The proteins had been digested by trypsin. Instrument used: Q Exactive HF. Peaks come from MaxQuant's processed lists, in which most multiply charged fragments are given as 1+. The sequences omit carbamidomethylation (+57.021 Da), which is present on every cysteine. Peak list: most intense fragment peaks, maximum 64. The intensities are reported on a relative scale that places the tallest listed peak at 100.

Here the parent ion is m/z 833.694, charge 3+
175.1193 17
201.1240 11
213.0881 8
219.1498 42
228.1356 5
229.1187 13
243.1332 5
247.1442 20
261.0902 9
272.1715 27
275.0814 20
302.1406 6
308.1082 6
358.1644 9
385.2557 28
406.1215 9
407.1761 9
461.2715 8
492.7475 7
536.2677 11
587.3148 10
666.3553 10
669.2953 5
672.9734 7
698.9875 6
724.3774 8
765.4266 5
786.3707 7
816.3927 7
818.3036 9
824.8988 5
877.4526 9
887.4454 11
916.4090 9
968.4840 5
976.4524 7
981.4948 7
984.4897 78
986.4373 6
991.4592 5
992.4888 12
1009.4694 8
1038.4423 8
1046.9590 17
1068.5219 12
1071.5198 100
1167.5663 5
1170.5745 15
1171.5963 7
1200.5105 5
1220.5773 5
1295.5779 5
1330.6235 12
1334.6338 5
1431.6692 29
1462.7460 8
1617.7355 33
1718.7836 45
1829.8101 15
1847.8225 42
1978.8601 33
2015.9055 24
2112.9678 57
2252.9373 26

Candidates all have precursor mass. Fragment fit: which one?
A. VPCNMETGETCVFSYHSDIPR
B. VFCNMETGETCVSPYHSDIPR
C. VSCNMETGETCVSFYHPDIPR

The answer is B. Compare the matched b and y ions: 7 for A, 21 for B and 4 for C.

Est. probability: 99%
Fragment ions: y9 1071.5198, y8 984.4897, y15 1718.7836, a2 219.1498, y16 1847.8225, y14 1617.7355, y17 1978.8601, y12 1431.6692, y3 385.2557, y2 272.1715, y19 2252.9373, b2 247.1442, int(CN) 275.0814, y18^2+ 1046.9590, y1 175.1193, y16-H2O 1829.8101, int(DI) 229.1187, y11 1330.6235, int(DI-CO) 201.1240, y9^2+ 536.2677, y7 887.4454, y5 587.3148, int(CNM) 406.1215, int(ME) 261.0902, b3 407.1761, y18-NH3^2+ 1038.4423, y6 724.3774, y8^2+ 492.7475, int(FC) 308.1082, y20^2+ 1200.5105